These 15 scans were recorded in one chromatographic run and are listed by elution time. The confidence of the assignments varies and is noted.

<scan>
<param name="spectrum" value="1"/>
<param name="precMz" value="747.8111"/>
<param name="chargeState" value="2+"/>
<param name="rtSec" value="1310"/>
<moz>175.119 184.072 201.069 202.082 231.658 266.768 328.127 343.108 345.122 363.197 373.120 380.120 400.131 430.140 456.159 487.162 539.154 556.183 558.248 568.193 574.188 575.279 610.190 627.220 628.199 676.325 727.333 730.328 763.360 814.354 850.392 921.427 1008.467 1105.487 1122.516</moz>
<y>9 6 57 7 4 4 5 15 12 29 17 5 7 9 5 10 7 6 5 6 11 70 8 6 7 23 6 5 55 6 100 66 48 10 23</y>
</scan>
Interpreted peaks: {"y1": 175.119, "NS-H2O internal": 184.072, "NS internal": 202.082, "C[+125.0477]N internal": 343.108, "a3": 345.122, "y3": 363.197, "b3": 373.120, "GC[+125.0477]N internal": 400.131, "C[+125.0477]NS internal": 430.140, "b4": 487.162, "b5-H2O": 556.183, "y5-NH3": 558.248, "b5": 574.188, "y5": 575.279, "b6-H2O": 627.220, "b6-NH3": 628.199, "y6": 676.325, "y7": 763.360, "y8": 850.392, "y9": 921.427, "y10": 1008.467, "y11-NH3": 1105.487, "y11": 1122.516}
Sequence: SGC[+125.0477]NSASSTPDSTR
Confidence in the match: 90%
Next best: none

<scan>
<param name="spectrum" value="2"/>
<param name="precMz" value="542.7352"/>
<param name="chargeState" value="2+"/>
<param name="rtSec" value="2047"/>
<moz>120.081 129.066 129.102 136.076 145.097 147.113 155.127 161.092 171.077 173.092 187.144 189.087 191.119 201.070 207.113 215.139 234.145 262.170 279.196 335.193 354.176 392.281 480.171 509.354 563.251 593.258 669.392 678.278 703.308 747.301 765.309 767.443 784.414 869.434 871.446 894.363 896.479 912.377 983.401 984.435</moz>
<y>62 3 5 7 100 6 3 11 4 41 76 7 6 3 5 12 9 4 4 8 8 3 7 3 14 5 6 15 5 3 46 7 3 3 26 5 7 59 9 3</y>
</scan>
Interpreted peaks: {"F immonium": 120.081, "y1-H2O": 129.102, "a2": 145.097, "y1": 147.113, "TS-CO internal": 161.092, "TS-H2O internal": 171.077, "b2": 173.092, "TS internal": 189.087, "y2": 234.145, "y3": 335.193, "y4": 563.251, "y5": 678.278, "y6-H2O": 747.301, "y6": 765.309, "y7-H2O": 894.363, "y7": 912.377}
Sequence: TAFSDC[+125.0477]TSK
Confidence in the match: 90%
Next best: none

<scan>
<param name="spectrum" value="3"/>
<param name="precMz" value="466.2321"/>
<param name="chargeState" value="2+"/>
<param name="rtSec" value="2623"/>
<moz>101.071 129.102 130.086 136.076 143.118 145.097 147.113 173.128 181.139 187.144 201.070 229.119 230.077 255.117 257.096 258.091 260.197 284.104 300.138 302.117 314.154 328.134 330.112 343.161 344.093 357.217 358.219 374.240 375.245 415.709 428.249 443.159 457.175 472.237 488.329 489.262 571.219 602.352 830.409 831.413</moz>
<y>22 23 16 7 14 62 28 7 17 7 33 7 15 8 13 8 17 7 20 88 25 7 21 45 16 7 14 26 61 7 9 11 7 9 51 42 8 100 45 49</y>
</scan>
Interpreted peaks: {"y1-H2O": 129.102, "y1-NH3": 130.086, "y1": 147.113, "LD internal": 229.119, "DN internal": 230.077, "y2": 260.197, "a2": 302.117, "b2": 330.112, "LDN internal": 343.161, "y3-NH3": 357.217, "y3": 374.240, "y6 2+": 415.709, "C[+125.0477]LD internal": 457.175, "y4-NH3": 472.237, "y4": 489.262, "C[+125.0477]LDN internal": 571.219, "y5": 602.352, "y6": 830.409}
Sequence: TC[+125.0477]LDNLK
Confidence in the match: 90%
Next best: none

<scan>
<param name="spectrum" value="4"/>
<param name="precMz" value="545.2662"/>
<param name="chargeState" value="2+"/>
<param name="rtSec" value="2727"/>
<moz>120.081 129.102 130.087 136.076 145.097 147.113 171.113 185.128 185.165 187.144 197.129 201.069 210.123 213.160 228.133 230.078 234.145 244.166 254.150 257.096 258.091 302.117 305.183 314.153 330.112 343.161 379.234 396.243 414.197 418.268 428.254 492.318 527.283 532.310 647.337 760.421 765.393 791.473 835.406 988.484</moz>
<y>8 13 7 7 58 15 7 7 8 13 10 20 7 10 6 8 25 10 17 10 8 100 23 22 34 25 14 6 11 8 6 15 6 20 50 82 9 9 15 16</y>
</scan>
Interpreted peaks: {"y1-H2O": 129.102, "y1-NH3": 130.087, "y1": 147.113, "LA internal": 185.128, "NL internal": 228.133, "DN internal": 230.078, "y2": 234.145, "a2": 302.117, "y3": 305.183, "b2": 330.112, "LDN internal": 343.161, "DNLA internal": 414.197, "y4": 418.268, "y5": 532.310, "y6": 647.337, "y7": 760.421, "y8": 988.484}
Sequence: TC[+125.0477]LDNLASK
Confidence in the match: 90%
Next best: none

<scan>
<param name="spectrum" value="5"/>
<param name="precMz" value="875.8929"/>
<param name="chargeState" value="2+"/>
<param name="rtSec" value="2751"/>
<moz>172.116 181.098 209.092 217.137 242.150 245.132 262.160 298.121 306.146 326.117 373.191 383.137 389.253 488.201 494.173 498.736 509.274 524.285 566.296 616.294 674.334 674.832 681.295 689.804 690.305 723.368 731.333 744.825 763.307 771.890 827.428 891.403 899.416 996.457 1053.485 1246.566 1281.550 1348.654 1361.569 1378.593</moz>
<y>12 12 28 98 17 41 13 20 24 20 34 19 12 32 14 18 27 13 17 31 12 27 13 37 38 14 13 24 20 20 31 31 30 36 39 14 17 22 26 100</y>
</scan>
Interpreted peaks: {"a2": 217.137, "LQ internal": 242.150, "b2": 245.132, "PC[+125.0477]-CO internal": 298.121, "PC[+125.0477] internal": 326.117, "b3": 373.191, "PC[+125.0477]G internal": 383.137, "y4": 488.201, "y9 2+": 498.736, "PPADK internal": 509.274, "y5": 616.294, "y12-NH3 2+": 681.295, "y12 2+": 689.804, "y12 2+ isotope": 690.305, "y6": 731.333, "y13-H2O 2+": 744.825, "y8": 899.416, "y9": 996.457, "y10": 1053.485, "b11-NH3": 1246.566, "y11": 1281.550, "y12-NH3": 1361.569, "y12": 1378.593}
Sequence: MLQPC[+125.0477]GPPADKPEEN
Confidence in the match: 90%
Next best: none

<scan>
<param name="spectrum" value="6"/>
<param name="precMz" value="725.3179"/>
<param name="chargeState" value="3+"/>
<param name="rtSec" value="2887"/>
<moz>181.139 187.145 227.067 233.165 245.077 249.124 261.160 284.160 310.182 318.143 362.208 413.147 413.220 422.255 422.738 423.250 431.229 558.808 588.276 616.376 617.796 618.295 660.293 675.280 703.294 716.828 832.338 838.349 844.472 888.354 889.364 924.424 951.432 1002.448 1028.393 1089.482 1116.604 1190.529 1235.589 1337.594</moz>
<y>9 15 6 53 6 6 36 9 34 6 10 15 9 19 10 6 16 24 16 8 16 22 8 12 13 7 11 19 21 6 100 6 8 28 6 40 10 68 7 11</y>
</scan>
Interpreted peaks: {"b2-H2O": 227.067, "b2": 245.077, "y6 2+": 422.738, "y4": 616.376, "y6": 844.472}
Sequence: EDLNC[+125.0477]QEEEDPMNK[+114.0429]LK
Confidence in the match: 35%
Next best: EDLNC[+125.0477]QEEEDPMNKLK[+114.0429] 25%; something else 40%
The doubt is over which residue is modified.

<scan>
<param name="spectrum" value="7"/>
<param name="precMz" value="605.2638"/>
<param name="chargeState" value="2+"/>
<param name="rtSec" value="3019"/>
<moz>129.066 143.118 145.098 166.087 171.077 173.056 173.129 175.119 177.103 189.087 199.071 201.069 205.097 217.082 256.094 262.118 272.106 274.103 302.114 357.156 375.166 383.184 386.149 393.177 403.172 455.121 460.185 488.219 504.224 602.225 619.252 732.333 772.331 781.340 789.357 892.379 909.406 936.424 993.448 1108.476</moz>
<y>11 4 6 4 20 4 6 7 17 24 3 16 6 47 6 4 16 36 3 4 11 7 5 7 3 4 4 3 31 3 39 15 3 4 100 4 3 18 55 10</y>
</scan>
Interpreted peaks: {"DG internal": 173.056, "y1": 175.119, "GF-CO internal": 177.103, "a2": 189.087, "b2-H2O": 199.071, "GF internal": 205.097, "b2": 217.082, "b3-H2O": 256.094, "GFG internal": 262.118, "b3": 274.103, "y2-NH3": 386.149, "y2": 403.172, "b5-H2O": 460.185, "y8-H2O 2+": 488.219, "y3": 504.224, "y4-NH3": 602.225, "y4": 619.252, "y5": 732.333, "y6-NH3": 772.331, "y6": 789.357, "y7": 936.424, "y8": 993.448, "y9": 1108.476}
Sequence: TDGFGIDTC[+125.0477]R
Confidence in the match: 90%
Next best: none

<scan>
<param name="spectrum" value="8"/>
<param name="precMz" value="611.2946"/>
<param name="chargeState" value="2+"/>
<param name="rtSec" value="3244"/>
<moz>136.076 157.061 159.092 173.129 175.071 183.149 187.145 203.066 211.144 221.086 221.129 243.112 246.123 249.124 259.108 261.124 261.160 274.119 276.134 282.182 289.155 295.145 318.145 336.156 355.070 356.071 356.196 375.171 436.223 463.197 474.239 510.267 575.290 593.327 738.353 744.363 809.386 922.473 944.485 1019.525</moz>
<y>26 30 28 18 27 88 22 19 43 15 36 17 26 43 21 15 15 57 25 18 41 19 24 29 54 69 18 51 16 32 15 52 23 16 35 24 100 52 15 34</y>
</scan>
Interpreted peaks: {"Y immonium": 136.076, "a2": 175.071, "b2": 203.066, "PLA internal": 282.182, "AYT-H2O internal": 318.145, "AYT internal": 336.156, "y2": 375.171, "y3": 474.239, "y8 2+": 510.267, "y4": 575.290, "y5": 738.353, "y6": 809.386, "y7": 922.473, "y8": 1019.525}
Sequence: SDPLAYTVC[+125.0477]K
Confidence in the match: 90%
Next best: none

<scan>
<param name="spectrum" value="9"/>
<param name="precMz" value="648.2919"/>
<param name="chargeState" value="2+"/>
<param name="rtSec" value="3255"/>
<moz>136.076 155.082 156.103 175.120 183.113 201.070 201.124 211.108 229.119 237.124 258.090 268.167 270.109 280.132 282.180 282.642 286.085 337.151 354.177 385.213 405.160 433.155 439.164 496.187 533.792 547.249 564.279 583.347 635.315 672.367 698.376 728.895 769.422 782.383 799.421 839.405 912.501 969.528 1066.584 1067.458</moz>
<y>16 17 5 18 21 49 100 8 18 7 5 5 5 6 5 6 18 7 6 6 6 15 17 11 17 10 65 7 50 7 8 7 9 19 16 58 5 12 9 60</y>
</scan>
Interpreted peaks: {"Y immonium": 136.076, "y1": 175.120, "a2": 201.124, "b2-H2O": 211.108, "b2": 229.119, "C[+125.0477]G-CO internal": 258.090, "C[+125.0477]G internal": 286.085, "C[+125.0477]GF internal": 433.155, "b3-H2O": 439.164, "b4-H2O": 496.187, "y4-NH3": 547.249, "y4": 564.279, "y5": 635.315, "y6": 782.383, "y7": 839.405, "y8": 1067.458}
Sequence: EVC[+125.0477]GFAPYER
Confidence in the match: 90%
Next best: none

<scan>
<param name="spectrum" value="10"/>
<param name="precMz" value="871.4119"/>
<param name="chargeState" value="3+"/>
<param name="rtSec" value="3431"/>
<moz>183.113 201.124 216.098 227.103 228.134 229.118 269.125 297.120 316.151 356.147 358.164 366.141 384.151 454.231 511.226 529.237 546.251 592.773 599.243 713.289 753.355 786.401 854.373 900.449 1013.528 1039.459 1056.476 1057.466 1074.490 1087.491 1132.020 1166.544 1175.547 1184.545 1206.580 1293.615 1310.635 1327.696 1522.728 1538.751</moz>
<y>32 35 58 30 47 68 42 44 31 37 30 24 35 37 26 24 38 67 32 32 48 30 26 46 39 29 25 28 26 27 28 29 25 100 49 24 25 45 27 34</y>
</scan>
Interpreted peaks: {"GAS internal": 216.098, "y2-H2O": 228.134, "y2-NH3": 229.118, "b4-NH3": 297.120, "y3-NH3": 316.151, "PEE internal": 356.147, "b5-NH3": 384.151, "PLGAD internal": 454.231, "b6-H2O": 511.226, "b6": 529.237, "SDK[GG]T internal": 546.251, "b7-NH3": 599.243, "b8-H2O": 713.289, "PEELFH internal": 753.355, "y8": 786.401, "b10-H2O": 1056.476, "b10-NH3": 1057.466, "b10": 1074.490, "b21-NH3 2+": 1132.020, "b22-NH3 2+": 1175.547, "y14": 1538.751}
Sequence: QGGASQSDK[GG]TPEELFHPLGADSQV
Confidence in the match: 60%
Next best: something else 40%

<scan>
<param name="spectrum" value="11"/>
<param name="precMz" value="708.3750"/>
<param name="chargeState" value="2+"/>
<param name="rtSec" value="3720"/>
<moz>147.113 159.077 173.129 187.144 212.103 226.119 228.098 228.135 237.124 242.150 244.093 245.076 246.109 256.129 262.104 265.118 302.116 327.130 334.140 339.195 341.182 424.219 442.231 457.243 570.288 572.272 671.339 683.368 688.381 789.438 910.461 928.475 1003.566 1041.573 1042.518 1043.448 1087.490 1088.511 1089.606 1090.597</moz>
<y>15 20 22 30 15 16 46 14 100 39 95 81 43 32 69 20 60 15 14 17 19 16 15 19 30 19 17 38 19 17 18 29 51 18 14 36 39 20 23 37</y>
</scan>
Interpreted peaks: {"b2": 159.077, "b3-H2O": 228.098, "y2-H2O": 244.093, "y2-NH3": 245.076, "b3": 246.109, "PAS internal": 256.129, "y2": 262.104, "b4-H2O": 341.182, "PASSV internal": 442.231, "PASSVQ internal": 570.288, "b10-H2O": 910.461, "b10": 928.475}
Sequence: TGSLPASSVQLLQD
Confidence in the match: 90%
Next best: none

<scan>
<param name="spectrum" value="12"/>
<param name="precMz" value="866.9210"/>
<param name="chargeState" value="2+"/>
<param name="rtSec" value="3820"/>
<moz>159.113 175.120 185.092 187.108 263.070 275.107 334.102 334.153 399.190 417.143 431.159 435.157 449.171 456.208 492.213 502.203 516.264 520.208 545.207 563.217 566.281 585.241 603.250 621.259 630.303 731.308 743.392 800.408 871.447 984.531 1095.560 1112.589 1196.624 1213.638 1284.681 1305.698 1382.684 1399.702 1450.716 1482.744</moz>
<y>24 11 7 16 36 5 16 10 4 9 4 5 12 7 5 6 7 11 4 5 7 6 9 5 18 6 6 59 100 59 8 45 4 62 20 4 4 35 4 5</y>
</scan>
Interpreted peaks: {"a2": 159.113, "y1": 175.120, "b2": 187.108, "M[+15.9949]D internal": 263.070, "b4-H2O": 431.159, "M[+15.9949]DAT internal": 435.157, "b4": 449.171, "b5-CH4SO": 456.208, "a5": 492.213, "b5-H2O": 502.203, "y3": 516.264, "b5": 520.208, "b6-H2O": 603.250, "b6": 621.259, "y4": 630.303, "b7-H2O": 731.308, "y5": 743.392, "y6": 800.408, "y7": 871.447, "y8": 984.531, "y9-NH3": 1095.560, "y9": 1112.589, "y10": 1213.638, "y11": 1284.681, "y12-NH3": 1382.684, "y12": 1399.702, "y13-CH4SO": 1482.744}
Sequence: SVM[+15.9949]DATQIAGLNC[+125.0477]LR
Confidence in the match: 90%
Next best: none

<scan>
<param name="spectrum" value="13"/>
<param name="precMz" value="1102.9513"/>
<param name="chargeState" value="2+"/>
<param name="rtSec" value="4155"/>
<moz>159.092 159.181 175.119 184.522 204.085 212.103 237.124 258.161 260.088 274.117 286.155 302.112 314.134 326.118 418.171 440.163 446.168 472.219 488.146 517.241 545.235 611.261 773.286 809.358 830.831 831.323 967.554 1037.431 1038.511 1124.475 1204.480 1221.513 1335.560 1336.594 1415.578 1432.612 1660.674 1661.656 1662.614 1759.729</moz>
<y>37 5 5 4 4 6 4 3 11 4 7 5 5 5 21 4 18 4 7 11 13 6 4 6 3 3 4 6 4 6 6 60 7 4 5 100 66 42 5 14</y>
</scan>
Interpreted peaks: {"W immonium": 159.092, "y1": 175.119, "PN internal": 212.103, "WV-CO internal": 258.161, "b3": 260.088, "DW-CO internal": 274.117, "WV internal": 286.155, "DW internal": 302.112, "C[+125.0477]P internal": 326.118, "a4": 418.171, "C[+125.0477]PN internal": 440.163, "b4": 446.168, "a5": 517.241, "b5": 545.235, "y10 2+": 611.261, "b6": 773.286, "y13 2+": 830.831, "y8": 1037.431, "y10-NH3": 1204.480, "y10": 1221.513, "y11": 1335.560, "y12-NH3": 1415.578, "y12": 1432.612, "y13": 1660.674, "y14": 1759.729}
Sequence: SGDWVC[+125.0477]PNPSC[+125.0477]GNMNFAR
Confidence in the match: 90%
Next best: none

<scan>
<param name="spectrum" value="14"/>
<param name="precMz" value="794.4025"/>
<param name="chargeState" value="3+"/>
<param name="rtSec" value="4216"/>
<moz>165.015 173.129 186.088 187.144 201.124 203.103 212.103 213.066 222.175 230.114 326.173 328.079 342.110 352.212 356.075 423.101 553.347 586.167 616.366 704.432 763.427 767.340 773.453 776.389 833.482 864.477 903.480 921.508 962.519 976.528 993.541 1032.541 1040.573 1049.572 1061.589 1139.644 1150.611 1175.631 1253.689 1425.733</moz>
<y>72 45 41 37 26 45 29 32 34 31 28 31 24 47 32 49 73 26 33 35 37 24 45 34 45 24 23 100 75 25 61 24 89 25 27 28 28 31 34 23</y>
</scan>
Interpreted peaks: {"a2": 173.129, "b2": 201.124, "y6": 704.432, "y7": 833.482, "y8": 962.519, "y9": 1061.589, "y10": 1175.631, "y12": 1425.733}
Sequence: TVM[Oxidation]VANVGPASYNVEETLTTLR
Confidence in the match: 90%
Next best: none

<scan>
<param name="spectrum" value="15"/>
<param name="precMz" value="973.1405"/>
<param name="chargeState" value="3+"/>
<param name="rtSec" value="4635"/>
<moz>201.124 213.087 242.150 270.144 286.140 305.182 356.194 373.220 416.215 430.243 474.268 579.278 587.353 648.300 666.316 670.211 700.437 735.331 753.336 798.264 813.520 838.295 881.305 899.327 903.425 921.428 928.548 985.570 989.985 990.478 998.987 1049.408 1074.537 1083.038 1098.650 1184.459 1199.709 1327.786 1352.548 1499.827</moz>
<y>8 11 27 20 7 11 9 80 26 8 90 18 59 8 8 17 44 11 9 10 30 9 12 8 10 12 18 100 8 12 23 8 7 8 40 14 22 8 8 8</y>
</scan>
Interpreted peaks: {"SL internal": 201.124, "PD internal": 213.087, "LQ internal": 242.150, "b3-H2O": 270.144, "LGD internal": 286.140, "y3-NH3": 356.194, "y3": 373.220, "b4": 416.215, "y4": 474.268, "b5": 579.278, "y5": 587.353, "b6-H2O": 648.300, "b6": 666.316, "PDGC[+125.0477]GD internal": 670.211, "y6": 700.437, "b7-H2O": 735.331, "b7": 753.336, "y7": 813.520, "b9-H2O": 903.425, "b9": 921.428, "y8": 928.548, "y9": 985.570, "y18-H2O 2+": 989.985, "y18-NH3 2+": 990.478, "y18 2+": 998.987, "y20 2+": 1083.038, "y10": 1098.650, "y11": 1199.709}
Sequence: SSLQYSSPAPDGC[+125.0477]GDQTLGDLLLTPTR
Confidence in the match: 90%
Next best: none

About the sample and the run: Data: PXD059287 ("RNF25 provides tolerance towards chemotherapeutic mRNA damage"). In terms of species, the sample is from Homo sapiens. Experimental condition: strain: HAP1; material: cells; dose: 5 µM; time: 4 hours; extract: diGly (ubiquitin remnant) peptide enrichment. Digestion protease: trypsin. Measured on Q Exactive Plus (HCD).